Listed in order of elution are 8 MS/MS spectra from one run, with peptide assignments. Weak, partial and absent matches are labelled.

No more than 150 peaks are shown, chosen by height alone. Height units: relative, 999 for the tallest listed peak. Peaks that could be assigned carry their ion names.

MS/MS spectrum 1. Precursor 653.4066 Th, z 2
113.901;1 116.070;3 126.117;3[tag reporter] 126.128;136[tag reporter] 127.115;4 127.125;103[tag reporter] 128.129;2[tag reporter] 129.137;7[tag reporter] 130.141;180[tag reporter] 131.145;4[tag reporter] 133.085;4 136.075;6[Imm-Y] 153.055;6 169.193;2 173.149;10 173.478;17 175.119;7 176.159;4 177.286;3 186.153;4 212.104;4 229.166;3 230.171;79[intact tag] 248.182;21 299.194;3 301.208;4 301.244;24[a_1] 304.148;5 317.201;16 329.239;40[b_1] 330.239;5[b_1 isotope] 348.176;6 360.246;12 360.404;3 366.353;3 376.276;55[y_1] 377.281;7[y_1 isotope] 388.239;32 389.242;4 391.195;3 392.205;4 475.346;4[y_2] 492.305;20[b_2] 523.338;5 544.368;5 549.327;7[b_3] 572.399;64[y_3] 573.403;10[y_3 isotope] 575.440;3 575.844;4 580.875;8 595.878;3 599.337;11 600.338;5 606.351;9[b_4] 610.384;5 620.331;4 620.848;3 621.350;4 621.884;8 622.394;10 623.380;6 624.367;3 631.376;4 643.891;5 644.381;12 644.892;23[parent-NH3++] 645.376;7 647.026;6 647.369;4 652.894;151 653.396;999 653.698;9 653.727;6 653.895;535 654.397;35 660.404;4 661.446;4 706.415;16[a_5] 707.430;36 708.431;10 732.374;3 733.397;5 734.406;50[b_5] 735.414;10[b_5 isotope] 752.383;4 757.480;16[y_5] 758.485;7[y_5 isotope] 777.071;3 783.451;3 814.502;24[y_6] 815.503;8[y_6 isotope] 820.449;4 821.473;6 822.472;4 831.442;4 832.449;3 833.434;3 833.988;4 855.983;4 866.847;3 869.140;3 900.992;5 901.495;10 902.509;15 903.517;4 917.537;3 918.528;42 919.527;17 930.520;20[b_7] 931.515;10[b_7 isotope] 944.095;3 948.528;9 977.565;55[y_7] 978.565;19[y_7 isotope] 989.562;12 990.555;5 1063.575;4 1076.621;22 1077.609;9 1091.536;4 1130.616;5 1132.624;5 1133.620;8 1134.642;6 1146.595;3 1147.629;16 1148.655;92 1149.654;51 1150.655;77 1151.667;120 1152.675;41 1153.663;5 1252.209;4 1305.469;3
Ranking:
#1 [TMT6plex]-VYGGQPVK[TMT6plex] (90%)
Monoisotopic mass: 1304.7858 Da; Intensity explained: 27%

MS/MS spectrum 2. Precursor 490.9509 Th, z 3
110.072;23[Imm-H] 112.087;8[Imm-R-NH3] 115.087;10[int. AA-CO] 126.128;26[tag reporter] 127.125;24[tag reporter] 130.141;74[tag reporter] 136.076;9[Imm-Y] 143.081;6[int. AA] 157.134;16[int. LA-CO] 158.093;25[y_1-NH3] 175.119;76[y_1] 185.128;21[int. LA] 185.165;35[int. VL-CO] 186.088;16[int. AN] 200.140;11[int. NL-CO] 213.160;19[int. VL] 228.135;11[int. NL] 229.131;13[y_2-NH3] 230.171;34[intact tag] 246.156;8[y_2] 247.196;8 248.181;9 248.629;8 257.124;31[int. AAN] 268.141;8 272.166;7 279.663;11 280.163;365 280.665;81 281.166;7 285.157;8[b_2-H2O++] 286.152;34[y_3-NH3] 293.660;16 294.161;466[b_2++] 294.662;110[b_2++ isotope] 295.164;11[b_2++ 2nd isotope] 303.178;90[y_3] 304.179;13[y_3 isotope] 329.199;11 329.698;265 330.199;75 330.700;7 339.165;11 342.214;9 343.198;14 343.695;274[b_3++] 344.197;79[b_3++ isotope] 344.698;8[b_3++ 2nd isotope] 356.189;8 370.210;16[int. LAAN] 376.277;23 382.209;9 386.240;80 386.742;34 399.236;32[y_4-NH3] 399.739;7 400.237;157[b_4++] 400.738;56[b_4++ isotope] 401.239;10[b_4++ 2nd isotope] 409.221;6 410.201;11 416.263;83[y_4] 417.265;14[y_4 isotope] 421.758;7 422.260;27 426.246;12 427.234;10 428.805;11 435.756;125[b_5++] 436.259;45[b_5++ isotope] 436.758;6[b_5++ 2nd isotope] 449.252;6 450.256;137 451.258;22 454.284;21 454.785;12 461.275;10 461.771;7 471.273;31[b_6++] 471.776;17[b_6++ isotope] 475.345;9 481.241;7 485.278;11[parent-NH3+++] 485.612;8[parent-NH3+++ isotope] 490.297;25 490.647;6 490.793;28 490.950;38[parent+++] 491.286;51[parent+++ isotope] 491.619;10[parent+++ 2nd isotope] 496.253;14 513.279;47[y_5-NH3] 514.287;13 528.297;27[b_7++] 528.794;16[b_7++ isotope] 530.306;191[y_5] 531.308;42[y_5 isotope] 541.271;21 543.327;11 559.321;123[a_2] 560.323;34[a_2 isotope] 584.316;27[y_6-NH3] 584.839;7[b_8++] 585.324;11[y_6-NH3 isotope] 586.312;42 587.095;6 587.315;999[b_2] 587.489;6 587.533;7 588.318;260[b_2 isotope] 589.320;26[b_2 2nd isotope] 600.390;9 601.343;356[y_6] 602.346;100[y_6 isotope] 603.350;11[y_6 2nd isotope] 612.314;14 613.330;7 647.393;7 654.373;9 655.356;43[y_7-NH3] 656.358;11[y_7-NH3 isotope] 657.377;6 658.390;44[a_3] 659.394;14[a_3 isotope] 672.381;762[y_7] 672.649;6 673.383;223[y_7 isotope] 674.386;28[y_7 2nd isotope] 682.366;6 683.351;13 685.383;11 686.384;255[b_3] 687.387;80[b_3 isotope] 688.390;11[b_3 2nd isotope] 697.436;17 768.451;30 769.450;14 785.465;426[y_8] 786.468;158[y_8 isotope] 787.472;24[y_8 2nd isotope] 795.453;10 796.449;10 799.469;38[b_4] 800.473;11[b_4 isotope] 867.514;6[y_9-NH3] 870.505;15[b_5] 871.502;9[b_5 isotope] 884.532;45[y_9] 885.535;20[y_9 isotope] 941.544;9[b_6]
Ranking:
#1 [TMT6plex]-YH[Carbamidomethyl]VLAANLGAR (30%)

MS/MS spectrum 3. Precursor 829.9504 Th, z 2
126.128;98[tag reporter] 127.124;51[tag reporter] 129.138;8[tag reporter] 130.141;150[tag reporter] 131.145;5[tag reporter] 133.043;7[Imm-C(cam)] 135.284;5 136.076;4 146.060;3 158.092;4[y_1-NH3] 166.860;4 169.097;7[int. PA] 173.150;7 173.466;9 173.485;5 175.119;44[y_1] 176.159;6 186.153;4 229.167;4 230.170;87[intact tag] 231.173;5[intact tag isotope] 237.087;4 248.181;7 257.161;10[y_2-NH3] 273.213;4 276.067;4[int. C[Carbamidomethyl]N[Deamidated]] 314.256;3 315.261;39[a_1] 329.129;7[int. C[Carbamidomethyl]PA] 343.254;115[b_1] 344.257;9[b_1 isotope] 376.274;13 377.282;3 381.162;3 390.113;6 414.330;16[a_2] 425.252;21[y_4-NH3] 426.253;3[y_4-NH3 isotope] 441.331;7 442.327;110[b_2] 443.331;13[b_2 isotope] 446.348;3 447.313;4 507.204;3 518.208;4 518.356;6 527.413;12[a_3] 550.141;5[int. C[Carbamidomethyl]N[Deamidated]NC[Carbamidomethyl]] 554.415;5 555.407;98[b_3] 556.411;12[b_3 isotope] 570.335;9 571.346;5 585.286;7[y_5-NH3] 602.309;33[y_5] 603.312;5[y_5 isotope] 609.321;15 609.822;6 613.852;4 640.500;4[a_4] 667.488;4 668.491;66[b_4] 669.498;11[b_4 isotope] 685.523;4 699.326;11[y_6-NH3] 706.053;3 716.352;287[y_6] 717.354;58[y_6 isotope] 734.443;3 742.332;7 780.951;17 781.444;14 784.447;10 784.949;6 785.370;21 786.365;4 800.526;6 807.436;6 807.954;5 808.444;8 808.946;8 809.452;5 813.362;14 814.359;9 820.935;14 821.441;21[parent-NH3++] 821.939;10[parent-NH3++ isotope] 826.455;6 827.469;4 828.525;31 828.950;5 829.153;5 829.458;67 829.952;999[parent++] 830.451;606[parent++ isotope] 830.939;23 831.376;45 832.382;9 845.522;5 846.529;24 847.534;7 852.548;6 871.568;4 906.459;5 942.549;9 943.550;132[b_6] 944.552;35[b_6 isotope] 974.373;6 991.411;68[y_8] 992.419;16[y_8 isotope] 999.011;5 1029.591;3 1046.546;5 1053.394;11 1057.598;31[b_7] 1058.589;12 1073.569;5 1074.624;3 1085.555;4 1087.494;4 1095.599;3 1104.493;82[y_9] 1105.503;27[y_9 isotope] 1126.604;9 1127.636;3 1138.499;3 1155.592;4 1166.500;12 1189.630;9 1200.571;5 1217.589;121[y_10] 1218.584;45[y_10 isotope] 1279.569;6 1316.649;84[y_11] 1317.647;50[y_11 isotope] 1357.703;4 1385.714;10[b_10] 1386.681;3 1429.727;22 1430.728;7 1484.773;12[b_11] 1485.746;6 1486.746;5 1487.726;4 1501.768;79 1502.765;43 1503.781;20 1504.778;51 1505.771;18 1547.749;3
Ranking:
#1 [TMT6plex]-LVIIC[Carbamidomethyl]N[Deamidated]NC[Carbamidomethyl]PAVR (99%)
Monoisotopic mass: 1657.8847 Da; Intensity explained: 80%

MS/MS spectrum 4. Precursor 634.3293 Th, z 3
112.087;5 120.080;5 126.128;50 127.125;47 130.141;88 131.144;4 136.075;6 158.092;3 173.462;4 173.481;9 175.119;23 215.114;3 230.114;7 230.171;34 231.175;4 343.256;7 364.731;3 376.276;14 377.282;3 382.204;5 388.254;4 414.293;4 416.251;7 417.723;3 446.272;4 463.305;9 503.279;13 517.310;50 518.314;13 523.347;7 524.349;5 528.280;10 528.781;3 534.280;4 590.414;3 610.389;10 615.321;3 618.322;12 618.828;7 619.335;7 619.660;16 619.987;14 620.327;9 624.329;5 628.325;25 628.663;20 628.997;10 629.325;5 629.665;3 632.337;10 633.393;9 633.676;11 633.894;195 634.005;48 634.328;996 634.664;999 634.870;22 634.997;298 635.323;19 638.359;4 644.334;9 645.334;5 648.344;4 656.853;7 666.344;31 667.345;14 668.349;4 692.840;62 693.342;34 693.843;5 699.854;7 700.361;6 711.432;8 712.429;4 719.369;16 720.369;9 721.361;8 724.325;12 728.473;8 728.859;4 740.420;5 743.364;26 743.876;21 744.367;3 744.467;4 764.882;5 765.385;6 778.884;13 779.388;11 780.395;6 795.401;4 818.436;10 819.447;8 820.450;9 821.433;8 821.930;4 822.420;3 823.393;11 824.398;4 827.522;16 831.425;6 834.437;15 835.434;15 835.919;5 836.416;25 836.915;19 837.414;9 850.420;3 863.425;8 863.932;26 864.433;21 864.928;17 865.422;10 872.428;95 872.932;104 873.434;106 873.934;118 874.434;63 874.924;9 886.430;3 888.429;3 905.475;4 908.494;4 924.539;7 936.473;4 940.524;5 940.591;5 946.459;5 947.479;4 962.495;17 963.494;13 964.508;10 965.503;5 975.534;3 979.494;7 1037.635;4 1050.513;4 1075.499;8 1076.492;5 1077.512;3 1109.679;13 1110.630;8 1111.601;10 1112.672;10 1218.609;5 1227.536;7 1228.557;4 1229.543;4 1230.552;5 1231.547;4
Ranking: not identified

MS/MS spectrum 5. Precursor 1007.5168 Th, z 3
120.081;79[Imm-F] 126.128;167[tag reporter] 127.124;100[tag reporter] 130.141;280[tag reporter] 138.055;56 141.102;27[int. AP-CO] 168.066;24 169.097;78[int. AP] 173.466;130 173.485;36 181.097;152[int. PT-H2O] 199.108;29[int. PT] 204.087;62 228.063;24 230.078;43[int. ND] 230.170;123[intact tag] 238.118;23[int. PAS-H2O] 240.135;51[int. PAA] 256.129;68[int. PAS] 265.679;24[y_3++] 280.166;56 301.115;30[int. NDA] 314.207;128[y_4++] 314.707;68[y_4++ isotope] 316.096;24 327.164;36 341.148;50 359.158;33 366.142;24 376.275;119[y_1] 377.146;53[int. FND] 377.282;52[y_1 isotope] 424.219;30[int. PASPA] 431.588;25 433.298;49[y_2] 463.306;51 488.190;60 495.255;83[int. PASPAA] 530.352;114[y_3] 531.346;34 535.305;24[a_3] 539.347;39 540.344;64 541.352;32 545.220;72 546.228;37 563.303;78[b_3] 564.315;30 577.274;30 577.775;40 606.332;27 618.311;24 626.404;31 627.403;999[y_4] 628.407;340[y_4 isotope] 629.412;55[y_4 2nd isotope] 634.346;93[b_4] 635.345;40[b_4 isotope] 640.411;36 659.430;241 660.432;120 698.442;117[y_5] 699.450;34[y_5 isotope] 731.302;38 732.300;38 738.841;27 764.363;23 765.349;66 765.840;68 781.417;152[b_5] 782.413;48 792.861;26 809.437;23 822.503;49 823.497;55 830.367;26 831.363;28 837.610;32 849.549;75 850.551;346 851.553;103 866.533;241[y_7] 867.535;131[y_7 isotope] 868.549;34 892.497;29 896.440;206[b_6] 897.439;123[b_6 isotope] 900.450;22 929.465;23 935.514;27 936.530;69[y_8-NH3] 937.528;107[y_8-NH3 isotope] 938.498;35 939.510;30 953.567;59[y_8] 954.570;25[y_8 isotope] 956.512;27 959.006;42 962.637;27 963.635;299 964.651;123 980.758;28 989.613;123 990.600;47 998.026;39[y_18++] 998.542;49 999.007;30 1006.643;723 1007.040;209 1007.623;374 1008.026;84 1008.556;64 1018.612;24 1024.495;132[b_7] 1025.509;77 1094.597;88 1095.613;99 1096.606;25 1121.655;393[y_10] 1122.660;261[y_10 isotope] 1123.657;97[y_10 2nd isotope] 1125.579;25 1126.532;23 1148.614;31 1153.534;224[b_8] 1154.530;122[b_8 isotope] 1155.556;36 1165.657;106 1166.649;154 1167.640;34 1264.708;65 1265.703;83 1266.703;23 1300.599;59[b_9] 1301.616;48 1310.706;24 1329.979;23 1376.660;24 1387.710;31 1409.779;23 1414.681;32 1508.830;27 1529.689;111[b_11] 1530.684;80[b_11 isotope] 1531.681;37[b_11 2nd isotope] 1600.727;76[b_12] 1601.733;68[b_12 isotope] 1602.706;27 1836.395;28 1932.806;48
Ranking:
#1 [TMT6plex]-EGFAFDQEFNDAPTVPASPAAPPGK[TMT6plex] with an M+2 precursor (99%)
Monoisotopic mass: 3017.5176 Da; Intensity explained: 51%

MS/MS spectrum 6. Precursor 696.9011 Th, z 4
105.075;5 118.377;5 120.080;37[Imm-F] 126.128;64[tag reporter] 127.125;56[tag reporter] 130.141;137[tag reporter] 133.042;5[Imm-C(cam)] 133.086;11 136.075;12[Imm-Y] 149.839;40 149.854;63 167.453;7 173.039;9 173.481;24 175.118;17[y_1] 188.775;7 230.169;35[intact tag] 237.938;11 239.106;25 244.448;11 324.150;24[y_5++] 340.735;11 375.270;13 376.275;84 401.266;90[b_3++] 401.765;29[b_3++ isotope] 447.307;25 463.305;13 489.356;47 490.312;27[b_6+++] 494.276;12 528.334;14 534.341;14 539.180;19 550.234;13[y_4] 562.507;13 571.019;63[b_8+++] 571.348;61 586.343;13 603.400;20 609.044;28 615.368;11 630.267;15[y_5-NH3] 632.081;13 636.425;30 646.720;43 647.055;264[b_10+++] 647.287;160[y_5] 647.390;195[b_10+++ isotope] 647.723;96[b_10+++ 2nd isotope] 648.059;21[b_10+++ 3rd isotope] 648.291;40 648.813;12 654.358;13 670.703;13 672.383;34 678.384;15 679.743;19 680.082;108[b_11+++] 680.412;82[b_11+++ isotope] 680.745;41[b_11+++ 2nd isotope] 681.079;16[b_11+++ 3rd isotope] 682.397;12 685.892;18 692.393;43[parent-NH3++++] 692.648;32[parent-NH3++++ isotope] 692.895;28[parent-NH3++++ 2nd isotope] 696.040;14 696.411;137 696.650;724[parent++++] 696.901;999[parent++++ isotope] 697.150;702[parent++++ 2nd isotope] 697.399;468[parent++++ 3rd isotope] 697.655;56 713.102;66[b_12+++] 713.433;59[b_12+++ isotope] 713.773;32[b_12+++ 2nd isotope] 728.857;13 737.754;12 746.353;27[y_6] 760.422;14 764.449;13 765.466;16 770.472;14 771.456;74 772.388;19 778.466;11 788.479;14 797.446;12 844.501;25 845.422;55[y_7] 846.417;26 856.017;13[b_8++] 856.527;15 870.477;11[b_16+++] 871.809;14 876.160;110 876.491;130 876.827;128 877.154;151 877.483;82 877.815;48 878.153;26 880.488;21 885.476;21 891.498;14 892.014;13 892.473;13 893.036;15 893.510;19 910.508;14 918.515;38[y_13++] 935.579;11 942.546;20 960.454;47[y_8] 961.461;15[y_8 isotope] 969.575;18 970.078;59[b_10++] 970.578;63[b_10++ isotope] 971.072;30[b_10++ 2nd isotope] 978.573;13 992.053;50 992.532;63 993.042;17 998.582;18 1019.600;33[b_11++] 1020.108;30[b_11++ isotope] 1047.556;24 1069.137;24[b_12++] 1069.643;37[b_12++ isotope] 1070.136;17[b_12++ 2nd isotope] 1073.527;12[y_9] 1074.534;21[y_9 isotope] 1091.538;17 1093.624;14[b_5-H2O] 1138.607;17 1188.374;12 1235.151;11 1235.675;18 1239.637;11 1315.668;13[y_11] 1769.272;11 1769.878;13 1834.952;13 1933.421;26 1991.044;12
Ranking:
#1 [TMT6plex]-K[TMT6plex]VDFYK[TMT6plex]LELDVVPTC[Carbamidomethyl]NR with an M+1 precursor (99%)
Monoisotopic mass: 2782.5660 Da; Intensity explained: 67%

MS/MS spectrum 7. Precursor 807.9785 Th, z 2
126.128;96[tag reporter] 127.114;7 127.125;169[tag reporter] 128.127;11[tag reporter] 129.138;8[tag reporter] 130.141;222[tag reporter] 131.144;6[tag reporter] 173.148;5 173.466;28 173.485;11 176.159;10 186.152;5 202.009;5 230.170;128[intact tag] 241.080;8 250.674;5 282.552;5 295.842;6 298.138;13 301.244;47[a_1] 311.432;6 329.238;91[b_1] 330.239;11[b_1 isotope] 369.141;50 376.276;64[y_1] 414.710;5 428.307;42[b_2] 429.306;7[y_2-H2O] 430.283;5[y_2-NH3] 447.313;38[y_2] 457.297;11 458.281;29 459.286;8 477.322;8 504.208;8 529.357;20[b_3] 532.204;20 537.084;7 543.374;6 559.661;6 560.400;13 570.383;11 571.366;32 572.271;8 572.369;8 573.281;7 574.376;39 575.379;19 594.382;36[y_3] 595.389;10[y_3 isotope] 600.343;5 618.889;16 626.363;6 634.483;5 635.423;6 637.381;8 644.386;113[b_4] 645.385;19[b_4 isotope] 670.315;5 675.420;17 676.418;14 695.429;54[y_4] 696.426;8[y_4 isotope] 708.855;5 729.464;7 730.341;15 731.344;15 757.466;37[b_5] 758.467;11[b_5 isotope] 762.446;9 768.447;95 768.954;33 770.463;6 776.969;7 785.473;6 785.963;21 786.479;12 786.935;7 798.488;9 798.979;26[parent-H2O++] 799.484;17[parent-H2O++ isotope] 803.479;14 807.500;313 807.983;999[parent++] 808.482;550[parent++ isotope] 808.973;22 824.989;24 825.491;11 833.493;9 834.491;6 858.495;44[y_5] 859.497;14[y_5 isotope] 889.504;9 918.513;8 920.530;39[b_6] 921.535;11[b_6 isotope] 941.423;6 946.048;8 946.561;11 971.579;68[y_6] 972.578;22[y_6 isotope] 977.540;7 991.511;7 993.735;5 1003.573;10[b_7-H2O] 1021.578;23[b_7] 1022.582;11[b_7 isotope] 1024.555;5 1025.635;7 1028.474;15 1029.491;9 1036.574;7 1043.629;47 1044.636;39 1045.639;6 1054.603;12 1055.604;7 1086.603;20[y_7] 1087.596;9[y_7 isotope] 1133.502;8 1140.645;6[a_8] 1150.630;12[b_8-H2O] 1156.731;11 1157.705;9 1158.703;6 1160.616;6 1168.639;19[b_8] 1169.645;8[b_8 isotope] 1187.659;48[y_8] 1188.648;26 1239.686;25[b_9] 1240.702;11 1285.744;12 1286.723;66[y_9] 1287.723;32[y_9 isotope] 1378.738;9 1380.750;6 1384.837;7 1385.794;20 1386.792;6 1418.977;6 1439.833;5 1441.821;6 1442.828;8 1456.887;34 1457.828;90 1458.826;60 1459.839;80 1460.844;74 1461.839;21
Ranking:
#1 [TMT6plex]-VVTN[Deamidated]LYTFAK[TMT6plex] (99%)
Monoisotopic mass: 1613.9434 Da; Intensity explained: 64%

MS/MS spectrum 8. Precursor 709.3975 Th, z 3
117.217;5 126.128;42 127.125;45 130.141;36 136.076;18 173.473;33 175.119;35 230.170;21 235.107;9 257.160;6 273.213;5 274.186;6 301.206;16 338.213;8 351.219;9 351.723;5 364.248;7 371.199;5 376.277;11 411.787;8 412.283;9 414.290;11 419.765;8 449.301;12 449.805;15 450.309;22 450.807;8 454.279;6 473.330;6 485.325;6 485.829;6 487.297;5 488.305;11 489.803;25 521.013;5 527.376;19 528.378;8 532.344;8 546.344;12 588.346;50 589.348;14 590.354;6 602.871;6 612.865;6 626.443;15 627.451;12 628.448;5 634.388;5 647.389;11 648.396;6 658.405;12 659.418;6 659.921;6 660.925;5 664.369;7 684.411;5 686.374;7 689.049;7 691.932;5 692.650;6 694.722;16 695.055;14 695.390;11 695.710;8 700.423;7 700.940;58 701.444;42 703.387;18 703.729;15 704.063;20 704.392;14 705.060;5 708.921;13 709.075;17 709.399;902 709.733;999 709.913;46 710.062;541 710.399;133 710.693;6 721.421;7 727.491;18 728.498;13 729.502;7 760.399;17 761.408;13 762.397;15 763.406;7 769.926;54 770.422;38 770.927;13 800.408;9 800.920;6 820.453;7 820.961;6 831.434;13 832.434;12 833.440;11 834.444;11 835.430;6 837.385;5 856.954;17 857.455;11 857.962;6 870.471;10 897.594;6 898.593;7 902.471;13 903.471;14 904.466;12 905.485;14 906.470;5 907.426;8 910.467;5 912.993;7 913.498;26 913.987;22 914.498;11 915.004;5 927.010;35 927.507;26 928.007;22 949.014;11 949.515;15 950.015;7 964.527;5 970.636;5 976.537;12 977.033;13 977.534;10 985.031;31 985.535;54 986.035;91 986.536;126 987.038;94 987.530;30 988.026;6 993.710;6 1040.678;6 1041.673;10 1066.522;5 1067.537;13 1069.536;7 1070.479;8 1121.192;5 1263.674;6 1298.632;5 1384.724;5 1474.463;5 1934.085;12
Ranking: no reliable match

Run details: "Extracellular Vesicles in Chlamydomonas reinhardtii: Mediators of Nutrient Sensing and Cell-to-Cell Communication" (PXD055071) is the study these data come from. The sample was prepared from Chlamydomonas reinhardtii. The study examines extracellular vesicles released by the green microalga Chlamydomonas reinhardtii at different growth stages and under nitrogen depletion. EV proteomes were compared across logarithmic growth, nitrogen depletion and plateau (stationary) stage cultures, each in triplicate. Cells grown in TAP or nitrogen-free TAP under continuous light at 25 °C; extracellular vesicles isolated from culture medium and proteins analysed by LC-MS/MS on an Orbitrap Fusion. Experimental condition: material: extracellular vesicles from culture medium. For digestion, trypsin was used. How were the spectra acquired? On Orbitrap Fusion, using HCD.